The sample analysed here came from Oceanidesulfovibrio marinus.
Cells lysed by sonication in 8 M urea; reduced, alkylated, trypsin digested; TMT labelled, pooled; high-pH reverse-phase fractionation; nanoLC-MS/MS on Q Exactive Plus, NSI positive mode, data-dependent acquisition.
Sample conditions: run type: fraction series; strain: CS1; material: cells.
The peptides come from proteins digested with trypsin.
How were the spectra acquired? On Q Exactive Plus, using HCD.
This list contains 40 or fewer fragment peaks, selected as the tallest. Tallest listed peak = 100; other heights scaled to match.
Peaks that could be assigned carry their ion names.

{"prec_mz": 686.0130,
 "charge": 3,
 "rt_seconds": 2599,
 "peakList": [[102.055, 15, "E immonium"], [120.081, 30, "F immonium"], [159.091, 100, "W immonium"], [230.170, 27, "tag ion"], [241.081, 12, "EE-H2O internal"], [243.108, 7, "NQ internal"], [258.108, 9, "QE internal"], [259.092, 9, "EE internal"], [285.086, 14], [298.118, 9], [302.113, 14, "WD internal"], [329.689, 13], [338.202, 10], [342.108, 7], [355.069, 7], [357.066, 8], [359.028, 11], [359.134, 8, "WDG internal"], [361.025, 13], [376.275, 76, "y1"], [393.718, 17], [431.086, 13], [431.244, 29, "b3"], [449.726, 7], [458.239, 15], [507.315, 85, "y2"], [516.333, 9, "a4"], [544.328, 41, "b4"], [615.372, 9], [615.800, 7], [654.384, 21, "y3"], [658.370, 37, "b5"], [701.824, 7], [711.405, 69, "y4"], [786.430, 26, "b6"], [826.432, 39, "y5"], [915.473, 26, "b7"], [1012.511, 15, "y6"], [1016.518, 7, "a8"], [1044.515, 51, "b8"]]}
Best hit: [TMT6plex]-SGGLNQEEWDGFMK[TMT6plex] (99%)
Monoisotopic mass: 2055.0137 Da
Mass error: +1.7 ppm
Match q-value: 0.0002
Protein match: Calcium-binding protein (DQK91_13615, A0A6P1ZFR4)
Location: 74-87
Precursor neutral mass: 2055.017 Da
Stretches of unproven order: S1-G3